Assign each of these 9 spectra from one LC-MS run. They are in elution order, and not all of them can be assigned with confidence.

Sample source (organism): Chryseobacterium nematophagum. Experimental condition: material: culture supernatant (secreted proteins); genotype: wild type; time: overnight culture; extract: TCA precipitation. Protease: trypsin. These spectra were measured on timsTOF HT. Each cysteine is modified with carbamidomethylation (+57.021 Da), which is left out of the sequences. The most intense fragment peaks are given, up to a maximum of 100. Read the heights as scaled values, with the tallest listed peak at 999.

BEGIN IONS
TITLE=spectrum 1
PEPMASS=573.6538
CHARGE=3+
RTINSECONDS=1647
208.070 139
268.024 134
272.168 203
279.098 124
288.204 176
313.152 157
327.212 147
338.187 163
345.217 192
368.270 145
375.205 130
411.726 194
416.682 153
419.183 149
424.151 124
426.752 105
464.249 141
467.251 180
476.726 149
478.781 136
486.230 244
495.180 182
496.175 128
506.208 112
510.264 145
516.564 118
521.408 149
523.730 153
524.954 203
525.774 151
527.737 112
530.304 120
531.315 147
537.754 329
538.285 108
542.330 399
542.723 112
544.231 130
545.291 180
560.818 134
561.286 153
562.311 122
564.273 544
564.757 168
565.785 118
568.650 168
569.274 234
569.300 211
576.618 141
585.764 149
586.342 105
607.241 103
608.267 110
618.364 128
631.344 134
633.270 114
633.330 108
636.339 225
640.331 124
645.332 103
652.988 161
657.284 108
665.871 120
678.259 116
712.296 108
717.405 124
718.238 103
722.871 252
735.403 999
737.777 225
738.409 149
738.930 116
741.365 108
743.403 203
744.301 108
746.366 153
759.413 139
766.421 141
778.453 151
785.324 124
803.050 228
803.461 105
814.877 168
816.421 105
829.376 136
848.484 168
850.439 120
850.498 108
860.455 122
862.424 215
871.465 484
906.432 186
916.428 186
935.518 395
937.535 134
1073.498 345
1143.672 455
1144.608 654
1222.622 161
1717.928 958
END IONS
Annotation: 735.403 = y6 | 871.465 = b8 | 935.518 = y8 | 486.230 = b4 | 345.217 = y3 | 848.484 = y7 | 766.421 = b7-H2O | 717.405 = y6-H2O | 665.871 = y12-H2O(2+) | 565.785 = b10-NH3(2+) | 738.930 = y13(2+)
Best candidate: NQKDKAVSIYLNPTK
ID confidence: 0.90
Formula: C76H127N21O24
Protein: T9SS C-terminal target domain-containing protein (D1632_13610, A0A3M7L9H3)
Position in protein: 200-214
Taxon: Chryseobacterium nematophagum

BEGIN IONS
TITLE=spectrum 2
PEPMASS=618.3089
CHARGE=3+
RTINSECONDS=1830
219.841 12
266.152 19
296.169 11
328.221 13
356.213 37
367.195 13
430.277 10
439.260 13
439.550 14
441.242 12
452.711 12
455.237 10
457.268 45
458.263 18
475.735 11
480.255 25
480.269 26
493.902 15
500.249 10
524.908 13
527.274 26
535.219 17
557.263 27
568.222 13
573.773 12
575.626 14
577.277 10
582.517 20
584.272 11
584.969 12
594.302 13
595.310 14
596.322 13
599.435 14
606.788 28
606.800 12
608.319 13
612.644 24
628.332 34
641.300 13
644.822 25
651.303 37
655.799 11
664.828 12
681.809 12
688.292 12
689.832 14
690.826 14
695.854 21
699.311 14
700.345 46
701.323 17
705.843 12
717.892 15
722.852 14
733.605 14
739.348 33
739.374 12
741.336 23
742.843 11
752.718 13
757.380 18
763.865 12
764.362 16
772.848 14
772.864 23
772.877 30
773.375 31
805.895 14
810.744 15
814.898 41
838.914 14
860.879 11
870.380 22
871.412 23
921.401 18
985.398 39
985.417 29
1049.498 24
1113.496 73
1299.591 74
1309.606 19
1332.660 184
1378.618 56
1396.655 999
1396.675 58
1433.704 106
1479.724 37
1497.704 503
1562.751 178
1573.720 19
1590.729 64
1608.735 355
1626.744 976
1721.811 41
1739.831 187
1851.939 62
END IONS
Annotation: 1396.655 = y12 | 1626.744 = y14 | 1497.704 = y13 | 1608.735 = y14-H2O | 1739.831 = y15 | 1332.660 = y12-CH4SO | 1562.751 = y14-CH4SO | 1433.704 = y13-CH4SO | 1299.591 = y11 | 1113.496 = y9 | 1378.618 = y12-H2O | 457.268 = b4 | 1721.811 = y15-H2O | 985.398 = y8 | 356.213 = b3 | 606.788 = y10(2+) | 557.263 = y9(2+) | 480.255 = y4 | 1049.498 = y9-CH4SO | 612.644 = precursor-NH3(3+) | 741.336 = y6 | 870.380 = y7 | 689.832 = y12-H2O(2+) | 328.221 = a3 | 439.260 = b4-H2O | 641.300 = y11-H2O(2+) | 594.302 = y5 | 577.277 = y5-NH3
Best candidate: LIETPSVKDEM[+15.9949]NGTFR
ID confidence: 0.99
Formula: C79H129N21O28S

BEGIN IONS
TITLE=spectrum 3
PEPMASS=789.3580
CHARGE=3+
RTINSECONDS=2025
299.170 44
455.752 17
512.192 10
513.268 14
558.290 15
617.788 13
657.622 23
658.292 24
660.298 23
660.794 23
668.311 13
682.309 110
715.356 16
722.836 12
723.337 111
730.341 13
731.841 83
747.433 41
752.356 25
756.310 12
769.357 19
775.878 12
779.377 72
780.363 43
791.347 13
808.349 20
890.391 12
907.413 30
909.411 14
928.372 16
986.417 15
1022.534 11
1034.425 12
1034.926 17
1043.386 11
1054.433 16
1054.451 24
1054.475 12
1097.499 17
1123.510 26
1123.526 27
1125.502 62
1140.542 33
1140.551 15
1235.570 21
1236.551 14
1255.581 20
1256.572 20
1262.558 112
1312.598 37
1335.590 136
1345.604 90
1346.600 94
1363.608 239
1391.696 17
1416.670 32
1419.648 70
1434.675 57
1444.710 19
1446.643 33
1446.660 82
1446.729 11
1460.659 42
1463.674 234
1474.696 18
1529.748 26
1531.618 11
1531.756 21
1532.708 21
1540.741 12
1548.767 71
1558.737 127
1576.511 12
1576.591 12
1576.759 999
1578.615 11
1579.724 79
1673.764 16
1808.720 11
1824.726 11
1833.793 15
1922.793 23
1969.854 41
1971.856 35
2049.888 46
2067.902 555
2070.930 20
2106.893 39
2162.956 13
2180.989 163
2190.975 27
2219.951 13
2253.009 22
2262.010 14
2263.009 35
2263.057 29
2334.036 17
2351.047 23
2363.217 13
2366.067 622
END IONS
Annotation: 2366.067 = precursor | 2067.902 = y17 | 2180.989 = y18 | 1558.737 = y13 | 2049.888 = y17-H2O | 299.170 = b3 | 747.433 = y6 | 2106.893 = b18 | 1312.598 = y11 | 1140.542 = y9 | 907.413 = b8 | 1123.510 = y9-NH3 | 808.349 = b7 | 1255.581 = y10 | 455.752 = y7(2+) | 1673.764 = y14 | 1833.793 = y15 | 513.268 = y8(2+) | 730.341 = y12(2+) | 2219.951 = b19 | 2162.956 = y18-H2O | 1054.475 = b9 | 1540.741 = y13-H2O | 890.391 = b8-NH3 | 512.192 = int(HCDV)
Best candidate: NALPHCDVFGDDDYTKEEIK
ID confidence: 0.99
Formula: C102H152N26O37S
Protein: Aspartate-semialdehyde dehydrogenase (asd, A0A3M7TC53)
Position in protein: 187-206
Taxon: Chryseobacterium nematophagum

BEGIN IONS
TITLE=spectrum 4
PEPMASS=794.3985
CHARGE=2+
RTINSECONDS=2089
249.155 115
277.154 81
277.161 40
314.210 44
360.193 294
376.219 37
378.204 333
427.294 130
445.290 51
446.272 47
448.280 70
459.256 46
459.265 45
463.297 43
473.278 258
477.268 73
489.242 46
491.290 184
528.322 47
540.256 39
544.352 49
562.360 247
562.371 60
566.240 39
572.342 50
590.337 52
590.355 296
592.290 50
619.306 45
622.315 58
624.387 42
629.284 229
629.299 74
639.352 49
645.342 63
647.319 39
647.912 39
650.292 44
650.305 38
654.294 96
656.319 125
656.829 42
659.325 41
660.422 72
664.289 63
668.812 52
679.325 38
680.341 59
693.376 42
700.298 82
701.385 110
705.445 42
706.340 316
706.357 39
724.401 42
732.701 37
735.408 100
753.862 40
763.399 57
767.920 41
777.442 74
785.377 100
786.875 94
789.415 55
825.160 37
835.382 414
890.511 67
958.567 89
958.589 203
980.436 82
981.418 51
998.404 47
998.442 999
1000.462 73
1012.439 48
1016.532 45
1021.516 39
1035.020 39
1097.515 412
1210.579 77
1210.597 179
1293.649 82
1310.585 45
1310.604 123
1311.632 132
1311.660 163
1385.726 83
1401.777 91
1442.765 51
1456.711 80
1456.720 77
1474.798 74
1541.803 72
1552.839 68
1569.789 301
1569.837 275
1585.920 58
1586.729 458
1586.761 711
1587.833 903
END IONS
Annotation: 998.442 = y9 | 835.382 = y8 | 1097.515 = y10 | 378.204 = b3 | 706.340 = y7 | 590.355 = b5 | 360.193 = b3-H2O | 473.278 = b4-H2O | 562.360 = a5 | 491.290 = b4 | 1210.597 = y11 | 1311.632 = y12 | 656.319 = y12(2+) | 249.155 = a2 | 735.408 = b6-H2O | 980.436 = y9-H2O | 1293.649 = y12-H2O | 277.154 = b2 | 1456.711 = y13-H2O | 477.268 = int(YTLV) | 981.418 = y9-NH3 | 572.342 = b5-H2O | 619.306 = y6 | 314.210 = int(TLV) | 647.319 = y12-H2O(2+) | 540.256 = y10-H2O(2+) | 376.219 = y4
Best candidate: LYTLVYESNESAAK
ID confidence: 0.99
Formula: C71H110N16O25

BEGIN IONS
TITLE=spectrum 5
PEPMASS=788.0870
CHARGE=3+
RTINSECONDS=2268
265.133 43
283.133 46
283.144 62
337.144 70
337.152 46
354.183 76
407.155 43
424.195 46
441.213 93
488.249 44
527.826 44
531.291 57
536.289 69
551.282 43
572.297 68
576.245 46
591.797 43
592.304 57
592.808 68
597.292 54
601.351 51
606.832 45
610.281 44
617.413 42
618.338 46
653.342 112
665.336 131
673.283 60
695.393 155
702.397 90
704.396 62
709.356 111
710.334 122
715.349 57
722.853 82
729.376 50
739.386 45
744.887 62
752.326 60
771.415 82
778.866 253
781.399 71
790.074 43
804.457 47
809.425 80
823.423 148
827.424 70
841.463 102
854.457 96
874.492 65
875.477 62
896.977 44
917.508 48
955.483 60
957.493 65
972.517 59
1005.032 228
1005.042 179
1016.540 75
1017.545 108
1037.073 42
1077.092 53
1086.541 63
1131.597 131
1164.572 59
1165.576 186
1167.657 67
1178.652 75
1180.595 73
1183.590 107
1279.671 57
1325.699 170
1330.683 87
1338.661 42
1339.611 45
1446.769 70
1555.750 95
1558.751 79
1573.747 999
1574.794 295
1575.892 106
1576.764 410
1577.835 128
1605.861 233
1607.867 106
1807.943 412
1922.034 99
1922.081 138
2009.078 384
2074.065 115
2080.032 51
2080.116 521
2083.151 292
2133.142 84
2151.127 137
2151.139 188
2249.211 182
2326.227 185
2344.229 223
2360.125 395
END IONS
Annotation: 2080.116 = y19 | 2009.078 = y18 | 1005.032 = y18(2+) | 2151.139 = y20 | 1325.699 = b13 | 1922.034 = y17 | 854.457 = y15(2+) | 441.213 = b5 | 702.397 = y6 | 2133.142 = y20-H2O | 771.415 = b15-H2O(2+) | 809.425 = b9-H2O | 354.183 = b4 | 1178.652 = b12-H2O | 827.424 = b9 | 536.289 = b6-H2O | 704.396 = y12(2+) | 283.144 = b3 | 744.887 = b14(2+) | 955.483 = b10 | 1279.671 = y11 | 601.351 = y5 | 337.152 = b4-NH3 | 488.249 = y4 | 265.133 = b3-H2O
Best candidate: NPAASITTAQKLEYATTLQNAR
ID confidence: 0.99
Formula: C101H168N30O35
Protein: Thiol-activated cytolysin (D1632_04090, A0A3M7LEM4)
Position in protein: 293-314
Taxon: Chryseobacterium nematophagum

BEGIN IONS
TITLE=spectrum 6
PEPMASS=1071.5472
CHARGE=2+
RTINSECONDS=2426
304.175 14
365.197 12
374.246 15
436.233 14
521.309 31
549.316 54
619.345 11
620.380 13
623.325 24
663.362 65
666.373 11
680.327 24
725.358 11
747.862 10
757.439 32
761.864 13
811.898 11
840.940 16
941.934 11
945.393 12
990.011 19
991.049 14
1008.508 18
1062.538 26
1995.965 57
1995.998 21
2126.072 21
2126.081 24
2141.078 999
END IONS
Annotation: 1995.965 = b18 | 757.439 = y6 | 521.309 = y4 | 1062.538 = precursor-H2O(2+) | 990.011 = y18(2+) | 374.246 = y3 | 620.380 = y5 | 761.864 = b14(2+) | 941.934 = b17(2+)
Best candidate: YPMAGEASHQVTLHVFNIK
ID confidence: 0.90
Formula: C97H148N26O27S
Protein: S9 family peptidase (D1632_05005, A0A3M7LE73)
Position in protein: 229-247
Taxon: Chryseobacterium nematophagum

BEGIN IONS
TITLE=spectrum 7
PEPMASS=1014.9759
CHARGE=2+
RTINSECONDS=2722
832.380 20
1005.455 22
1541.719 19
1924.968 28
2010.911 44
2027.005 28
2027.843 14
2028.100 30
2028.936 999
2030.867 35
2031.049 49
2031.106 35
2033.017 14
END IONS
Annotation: 2028.936 = precursor | 832.380 = y6 | 1541.719 = y12
Best candidate: AWTELKDTHDFFMMTR
ID confidence: 0.60
Close rivals: something else (prob. 0.40)

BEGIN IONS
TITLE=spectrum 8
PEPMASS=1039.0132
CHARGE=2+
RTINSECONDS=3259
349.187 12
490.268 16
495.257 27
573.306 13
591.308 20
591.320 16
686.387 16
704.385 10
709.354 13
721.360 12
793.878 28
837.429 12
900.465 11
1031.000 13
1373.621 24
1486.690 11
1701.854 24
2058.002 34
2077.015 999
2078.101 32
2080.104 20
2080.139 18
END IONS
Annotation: 2077.015 = precursor | 495.257 = y4 | 1373.621 = y11 | 591.308 = b6 | 686.387 = b7-H2O | 490.268 = b5 | 573.306 = b6-H2O | 709.354 = y6 | 1486.690 = y12 | 900.465 = y15(2+) | 704.385 = b7
Best candidate: GGYVITIEDYEKDVFNSK
ID confidence: 0.90
Formula: C94H141N21O32

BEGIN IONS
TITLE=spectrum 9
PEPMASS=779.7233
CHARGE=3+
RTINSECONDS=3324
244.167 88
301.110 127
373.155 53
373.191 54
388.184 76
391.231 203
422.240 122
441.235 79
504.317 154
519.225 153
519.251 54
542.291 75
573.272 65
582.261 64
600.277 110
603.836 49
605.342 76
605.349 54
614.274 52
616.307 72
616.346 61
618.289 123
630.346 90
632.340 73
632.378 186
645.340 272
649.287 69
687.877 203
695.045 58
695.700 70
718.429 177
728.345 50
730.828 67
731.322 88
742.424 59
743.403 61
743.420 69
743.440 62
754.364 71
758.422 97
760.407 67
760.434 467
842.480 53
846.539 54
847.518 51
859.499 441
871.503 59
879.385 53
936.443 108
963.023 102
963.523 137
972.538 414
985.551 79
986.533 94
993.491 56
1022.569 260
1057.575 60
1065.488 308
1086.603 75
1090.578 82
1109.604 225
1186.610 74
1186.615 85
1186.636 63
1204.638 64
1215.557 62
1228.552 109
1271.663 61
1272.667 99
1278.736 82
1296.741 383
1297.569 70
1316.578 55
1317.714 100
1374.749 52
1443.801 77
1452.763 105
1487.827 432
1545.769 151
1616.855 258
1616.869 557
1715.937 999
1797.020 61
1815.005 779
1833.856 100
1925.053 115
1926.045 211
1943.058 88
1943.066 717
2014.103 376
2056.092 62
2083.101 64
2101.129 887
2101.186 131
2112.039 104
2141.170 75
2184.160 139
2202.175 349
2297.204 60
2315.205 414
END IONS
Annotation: 760.434 = y6 | 859.499 = y7 | 1065.488 = b10 | 1022.569 = y8 | 1109.604 = y9 | 391.231 = y3 | 632.378 = y5 | 504.317 = y4 | 422.240 = b5 | 1228.552 = b11 | 936.443 = b9 | 2112.039 = y17 | 1833.856 = b16 | 1272.667 = y10 | 244.167 = y2 | 1297.569 = b12-H2O | 743.403 = y6-NH3 | 842.480 = y7-NH3
Best candidate: GPAPVSTYYEYSYVQQIFPK
ID confidence: 0.99
Formula: C112H157N23O32
Probable second peptide in the scan: MTSAQVVELGLNDEKIMSLVR (3+, m/z 778.41): 519.225 = b5 | 605.342 = y5 | 618.289 = b6 | 718.429 = y6 | 1204.638 = y10 | 1317.714 = y11 | 1374.749 = y12 | 1487.827 = y13 | 1616.869 = y14 | 1715.937 = y15 | 1815.005 = y16 | 1943.066 = y17 | 2014.103 = y18 | 2101.129 = y19 | 2202.175 = y20